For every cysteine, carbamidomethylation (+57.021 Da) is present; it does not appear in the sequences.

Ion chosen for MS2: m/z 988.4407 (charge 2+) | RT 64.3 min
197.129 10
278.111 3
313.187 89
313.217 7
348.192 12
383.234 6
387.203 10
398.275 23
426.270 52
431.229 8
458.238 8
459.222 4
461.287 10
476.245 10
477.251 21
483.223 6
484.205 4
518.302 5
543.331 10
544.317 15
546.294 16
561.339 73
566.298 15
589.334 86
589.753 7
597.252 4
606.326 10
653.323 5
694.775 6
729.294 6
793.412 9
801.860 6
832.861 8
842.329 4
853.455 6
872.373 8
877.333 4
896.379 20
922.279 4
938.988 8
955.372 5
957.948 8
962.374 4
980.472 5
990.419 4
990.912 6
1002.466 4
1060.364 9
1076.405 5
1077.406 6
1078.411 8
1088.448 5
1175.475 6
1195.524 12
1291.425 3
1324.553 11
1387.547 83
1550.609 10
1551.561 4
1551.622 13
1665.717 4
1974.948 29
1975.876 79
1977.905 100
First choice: ALQLYPDVNSM(+15.99)MDGDYK (confidence 50%) / ALQLYPDVNSMM(+15.99)DGDYK (confidence 45%)
Positional isomers that this scan does not fully resolve.
Ions assigned for the leading candidate: b3 (313.187); a4 (398.275); b4 (426.270); a5 (561.339); b5 (589.334); y5 (597.252); y15++ (896.379); y8 (962.374); y9 (1076.405); y10 (1175.475); y12 (1387.547); y13 (1550.609); y13 iso1 (1551.622); p (1975.876)

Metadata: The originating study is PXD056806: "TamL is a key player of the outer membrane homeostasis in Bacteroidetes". The sample was sourced from Flavobacterium johnsoniae. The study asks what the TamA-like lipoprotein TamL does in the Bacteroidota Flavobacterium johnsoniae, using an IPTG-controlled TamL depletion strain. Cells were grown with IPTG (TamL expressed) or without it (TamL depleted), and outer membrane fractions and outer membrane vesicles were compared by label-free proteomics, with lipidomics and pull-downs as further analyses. The sample: medium: CYE medium. The protease used was trypsin. Acquisition was done on timsTOF Pro.